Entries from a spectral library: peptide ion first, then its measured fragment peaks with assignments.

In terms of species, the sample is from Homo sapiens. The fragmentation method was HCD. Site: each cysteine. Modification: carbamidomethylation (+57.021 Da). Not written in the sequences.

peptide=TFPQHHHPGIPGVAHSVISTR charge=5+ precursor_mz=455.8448
110.072 36 H immonium
119.082 7
120.081 17 F immonium
129.103 9
155.082 25 internal PG
171.113 7 internal GI
175.119 9 y1
185.165 10 internal VI-CO
209.104 10 internal AH
213.160 10 internal VI
221.129 100 a2
226.119 14 internal PQ
230.114 17
239.090 13
240.171 10
249.124 13 b2
254.150 14 internal PGV
270.157 8
275.126 8 internal HH
305.155 9
319.152 8
322.189 8
325.188 11 internal GIPG
363.203 21 y3
369.211 15
372.226 21
375.213 24 y11(3+)
382.191 8
391.220 7 y7-H2O(2+)
396.189 31
400.225 13 y7(2+)
426.739 8 y8-H2O(2+)
435.744 9 y8(2+)
438.734 35
452.731 16
462.248 8 internal PGVAH
476.284 32 y4
496.198 7
500.237 8 internal PQHH
503.282 9
504.784 7 y10-H2O(2+)
507.523 9
507.775 12
513.790 19 y10(2+)
514.209 12
520.248 21 b9(2+)
527.356 21
553.312 12 y11-H2O(2+)
562.317 73 y11(2+)
575.354 21 y5
576.789 7 b10(2+)
599.353 13
602.363 12
615.328 7
637.297 20 internal PQHHH
662.385 51 y6
670.297 12
683.447 52
695.896 8 y14(2+)
701.432 28
755.441 15
791.369 8
799.445 23 y7
870.481 13 y8
ID confidence: 0.99

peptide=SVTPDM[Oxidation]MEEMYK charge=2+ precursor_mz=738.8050
101.071 14
102.055 28 E immonium
110.072 19
120.081 41
129.066 9
129.102 33 y1-H2O
130.086 12 y1-NH3
136.076 100 Y immonium
137.117 20
143.118 13
147.113 35 y1
155.128 10
159.092 9
159.113 69 a2
171.113 19
173.128 16 internal VT-CO
175.119 15
185.128 10
187.108 89 b2
197.128 9
199.181 9
200.139 48
201.124 27 internal VT
207.113 23
213.087 14 internal PD
215.139 17
228.134 13
229.117 11
235.107 37
242.150 9
243.133 11
249.159 11
258.145 9
267.149 9
286.139 32
288.155 31 b3
310.176 14 y2
348.192 9
371.228 9
563.235 20 y9-CH4SO(2+)
595.232 91 y9(2+)
613.754 9 y10-CH4SO(2+)
622.785 10
636.746 9 y10-H2O(2+)
645.756 51 y10(2+)
659.248 9
703.294 9
734.344 9
830.346 10 y6
839.290 9
856.353 14
866.357 15
964.437 12
977.377 10 y7
990.457 17
1041.454 17
1092.415 9
1125.453 19 y9-CH4SO
1126.480 11
1127.472 12
1151.504 10
1189.454 41 y9
1241.566 9
1290.498 13 y10
ID confidence: 0.85
Could also be: SVTPDMM[Oxidation]EEMYK | 0.10

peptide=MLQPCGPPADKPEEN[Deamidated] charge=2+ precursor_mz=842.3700
101.071 65 Q immonium
104.053 11 M immonium
110.071 7
115.086 4
129.102 6
167.081 4
172.115 10
175.118 5
198.930 6
217.136 66 a2
227.102 10 internal PE
230.095 12 internal PC-CO
242.149 12 internal LQ
245.076 7 y2-H2O
245.131 29 b2
258.090 22 internal PC
262.157 8
280.164 4
315.111 20 internal PCG
356.143 6 internal PEE
369.121 6
373.189 26 b3
381.176 9 internal PPAD
412.218 8 internal PADK
426.142 7
438.197 12
489.181 26 y4
499.225 12 y9(2+)
509.271 20 internal PPADK
558.808 11
563.813 8
566.292 15
580.255 9 internal PCGPPA
587.277 7
589.759 4
598.227 5
616.321 77
617.275 22 y5
621.325 56
626.330 25
645.365 10
655.373 4
656.277 42 y12(2+)
695.278 24
711.301 20 y13-H2O(2+)
732.299 7 y6
803.336 4 y7
805.325 4
822.406 8
823.375 31
861.442 5
864.407 5
900.392 21 y8
979.431 5 y9-H2O
997.445 41 y9
1049.470 7
1054.464 44 y10
1178.510 11
1196.509 6
1214.489 11 y11
1222.564 7
1293.541 7 y12-H2O
1311.548 100 y12
1422.584 5 y13-NH3
ID confidence: 0.99